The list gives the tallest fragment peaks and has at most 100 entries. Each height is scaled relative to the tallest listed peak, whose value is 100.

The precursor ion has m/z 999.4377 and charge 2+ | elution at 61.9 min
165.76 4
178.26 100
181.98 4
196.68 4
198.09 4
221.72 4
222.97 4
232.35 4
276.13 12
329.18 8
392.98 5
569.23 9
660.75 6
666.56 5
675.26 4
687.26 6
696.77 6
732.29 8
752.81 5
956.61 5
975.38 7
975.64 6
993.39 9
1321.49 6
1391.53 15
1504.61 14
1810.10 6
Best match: SGSAHEYSSSPDDAIFQSL (prob. 0.90)
Modified residues: none | Calculated mass: 1996.8650 Da | Precursor mass error: -2.1 ppm | Matched intensity: 32% | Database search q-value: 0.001 | Specificity: one end was not made by the enzyme | Residues the ladder does not order: S1-E6, P11-D13, F16-L19
Assignments: b6 at 569.23, b7 at 732.29, b10 at 993.39, b13++ at 660.75, b14 at 1391.53, b15 at 1504.61, b15++ at 752.81, y3-H2O at 329.18, b10-H2O at 975.38, b14-H2O++ at 687.26

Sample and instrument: Sample details: organism: Papio (baboon). Digested with trypsin. Spectra from Orbitrap Fusion Lumos, fragmentation method HCD.